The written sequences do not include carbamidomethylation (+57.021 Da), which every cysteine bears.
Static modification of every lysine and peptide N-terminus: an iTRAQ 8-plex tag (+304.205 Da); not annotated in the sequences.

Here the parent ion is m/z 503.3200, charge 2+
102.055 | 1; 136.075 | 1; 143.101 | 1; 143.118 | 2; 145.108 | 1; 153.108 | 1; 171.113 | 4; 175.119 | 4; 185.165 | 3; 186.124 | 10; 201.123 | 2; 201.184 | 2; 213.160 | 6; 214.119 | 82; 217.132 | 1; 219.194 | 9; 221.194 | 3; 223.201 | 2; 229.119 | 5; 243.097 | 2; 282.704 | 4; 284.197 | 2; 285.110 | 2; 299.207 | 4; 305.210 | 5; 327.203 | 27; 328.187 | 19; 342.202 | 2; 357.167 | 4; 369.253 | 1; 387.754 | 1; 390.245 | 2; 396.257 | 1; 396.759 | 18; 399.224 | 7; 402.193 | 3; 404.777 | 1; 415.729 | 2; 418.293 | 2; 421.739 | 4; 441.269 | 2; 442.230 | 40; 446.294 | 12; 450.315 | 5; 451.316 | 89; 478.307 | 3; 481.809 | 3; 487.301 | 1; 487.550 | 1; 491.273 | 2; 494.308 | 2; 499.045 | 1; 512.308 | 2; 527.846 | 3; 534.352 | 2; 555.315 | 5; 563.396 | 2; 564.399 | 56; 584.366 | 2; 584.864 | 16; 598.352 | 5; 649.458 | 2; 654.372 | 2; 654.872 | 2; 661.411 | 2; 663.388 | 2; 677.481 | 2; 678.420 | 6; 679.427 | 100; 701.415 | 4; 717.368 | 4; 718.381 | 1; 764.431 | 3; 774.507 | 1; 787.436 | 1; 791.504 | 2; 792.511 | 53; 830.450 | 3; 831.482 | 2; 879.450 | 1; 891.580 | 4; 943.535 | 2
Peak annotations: 175.119 [y1 +R], 487.301 [y5], 418.293 [b1 +L], 661.411 [b4 +TAA], 774.507 [b5 +L], 494.308 [prec-H2O^2], 305.210 [intact tag]
Ranking: {"LTAALGR": 0.90}
Formula: C37[13C]7H80N13[15N]O12 | Calculated mass: 1004.6285 Da | Matched intensity: 3% | Bond coverage: 5 of 6 | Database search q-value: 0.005 | Source protein: Importin N-terminal domain-containing protein (PHATRDRAFT_21667, B7G3I0) | Taxon: Phaeodactylum tricornutum

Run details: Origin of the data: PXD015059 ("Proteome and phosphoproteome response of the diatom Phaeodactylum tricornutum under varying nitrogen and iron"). Sample: Phaeodactylum tricornutum. Sample conditions: material: cells. Proteolysis was carried out with trypsin. Instrument used: LTQ Orbitrap Velos.